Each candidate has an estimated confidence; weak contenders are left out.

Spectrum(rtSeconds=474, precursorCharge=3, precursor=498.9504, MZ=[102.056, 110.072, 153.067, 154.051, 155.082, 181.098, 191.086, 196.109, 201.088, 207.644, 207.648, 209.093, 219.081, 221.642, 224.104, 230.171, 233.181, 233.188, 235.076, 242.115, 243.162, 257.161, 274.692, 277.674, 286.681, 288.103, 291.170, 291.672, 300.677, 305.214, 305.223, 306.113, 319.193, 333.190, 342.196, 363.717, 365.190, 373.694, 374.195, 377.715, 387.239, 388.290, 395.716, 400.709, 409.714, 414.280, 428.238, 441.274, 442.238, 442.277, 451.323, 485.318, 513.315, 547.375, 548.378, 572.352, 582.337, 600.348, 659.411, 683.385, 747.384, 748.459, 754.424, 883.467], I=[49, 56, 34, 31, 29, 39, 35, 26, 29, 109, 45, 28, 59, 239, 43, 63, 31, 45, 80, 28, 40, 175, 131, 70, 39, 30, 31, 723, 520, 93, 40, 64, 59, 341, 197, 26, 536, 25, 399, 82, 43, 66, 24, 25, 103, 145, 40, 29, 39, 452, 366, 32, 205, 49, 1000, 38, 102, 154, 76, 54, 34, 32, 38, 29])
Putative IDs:
#1 [+304.2071]-HASM[+15.9949]AEPK[+304.2071] [firm, 99%]
PTMs: a TMTpro tag on the N-terminus, oxidation on M4 and a TMTpro tag on K8
Molecular formula: C52[13C]14H109N13[15N]4O19S
Theoretical neutral mass: 1493.8157 Da
Mass error: +9.1 ppm
Share of listed intensity explained: 77%
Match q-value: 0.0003
Protein: Beta-2-microglobulin (B2m, P01887)
Protein positions: 104-111
Neutral mass: 1493.829 Da
Order not fixed by the main ion series: none
Fragment ions: 548.378 -> y2, 291.672 -> b3-H2O++, 365.190 -> b4-H2O++, 300.677 -> b3++, 442.277 -> b1, 374.195 -> b4++, 451.323 -> y1, 221.642 -> b1++, 513.315 -> b2, 257.161 -> b2++, 600.348 -> b3, 414.280 -> a1, 274.692 -> y2++, 409.714 -> b5++, 582.337 -> b3-H2O, 305.214 -> cleaved tag, 235.076 -> SM[+15.9949] internal, 659.411 -> y3-H2O, 306.113 -> ASM[+15.9949] internal, 219.081 -> M[+15.9949]A internal, 110.072 -> imm(H), 683.385 -> b4-CH4SO, 102.056 -> imm(E), 754.424 -> b5-CH4SO, 572.352 -> a3, 191.086 -> M[+15.9949]A-CO internal, 747.384 -> b4, 748.459 -> y4, 485.318 -> a2, 288.103 -> ASM[+15.9949]-H2O internal, 883.467 -> b6-CH4SO, 201.088 -> AE internal, 400.709 -> b5-H2O++

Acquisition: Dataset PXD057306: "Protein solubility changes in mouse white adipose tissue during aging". Source organism: Mus musculus. Experimental condition: run type: fraction series; material: white adipose tissue; fraction: basic pH reverse phase fraction 19. Enzymatic digestion was performed using trypsin. MS2 spectra: HCD, acquired on Q Exactive HF.